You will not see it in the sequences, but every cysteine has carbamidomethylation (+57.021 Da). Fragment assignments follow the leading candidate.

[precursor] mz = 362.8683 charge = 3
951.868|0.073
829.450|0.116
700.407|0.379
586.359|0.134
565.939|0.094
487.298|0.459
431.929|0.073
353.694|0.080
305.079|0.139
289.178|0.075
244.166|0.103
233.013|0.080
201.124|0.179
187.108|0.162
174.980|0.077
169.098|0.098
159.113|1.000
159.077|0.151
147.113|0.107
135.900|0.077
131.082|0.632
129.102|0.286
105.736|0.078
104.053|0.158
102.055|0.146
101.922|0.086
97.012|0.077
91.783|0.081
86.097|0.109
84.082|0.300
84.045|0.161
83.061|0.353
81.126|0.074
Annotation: 131.082 -> a2; 487.298 -> y4; 700.407 -> y6; 84.082 -> Imm-K-NH3; 129.102 -> y1-H2O; 84.045 -> Imm-E-H2O; 159.077 -> b2; 102.055 -> Imm-E; 586.359 -> y5; 829.450 -> y7; 147.113 -> y1; 244.166 -> y2
Possible identities:
  ASVENVSRPK (0.99)
Mods: none
Chemical formula: C45H79N15O16
Monoisotopic mass: 1085.5829 Da
Mass error: +0.1 ppm
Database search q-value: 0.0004
Source protein: Pyruvate carboxylase (SMACR_05967, A0A8S8ZUM7)
Neutral mass: 1085.583 Da

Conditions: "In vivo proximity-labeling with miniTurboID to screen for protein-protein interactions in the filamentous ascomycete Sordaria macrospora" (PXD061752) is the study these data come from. Species of origin: Sordaria macrospora. Experimental condition: material: mycelium, biotin affinity-enriched proteins; medium: Biomalt maize medium. The sample was digested using trypsin. The peptides were measured on Q Exactive HF. Multiply charged fragments may be listed at their singly charged m/z, since the data were charge-deconvoluted.